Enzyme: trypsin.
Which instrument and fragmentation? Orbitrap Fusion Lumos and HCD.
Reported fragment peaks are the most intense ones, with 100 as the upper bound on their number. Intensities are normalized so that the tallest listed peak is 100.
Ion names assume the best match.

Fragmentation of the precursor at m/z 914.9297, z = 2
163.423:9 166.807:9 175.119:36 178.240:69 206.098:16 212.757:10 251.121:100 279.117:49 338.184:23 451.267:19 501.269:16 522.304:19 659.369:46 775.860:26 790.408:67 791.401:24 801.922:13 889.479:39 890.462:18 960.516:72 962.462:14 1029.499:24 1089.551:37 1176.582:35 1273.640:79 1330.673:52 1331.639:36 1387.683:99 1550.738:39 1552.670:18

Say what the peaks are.
- 175.119: y(1) +R
- 338.184: y(2) +Y
- 451.267: y(3) +I
- 522.304: y(4) +A
- 659.369: y(5) +H
- 790.408: y(6) +M
- 889.479: y(7) +V
- 960.516: y(8) +A
- 1089.551: y(9) +E
- 1176.582: y(10) +S
- 1273.640: y(11) +P
- 1330.673: y(12) +G
- 1387.683: y(13) +G
- 1550.738: y(14) +Y
- 279.117: b(2) +MF
- 251.121: a(2)

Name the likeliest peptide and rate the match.
MFYGGPSEAVMHAIYR
Estimated probability: 0.99
Alternatives: none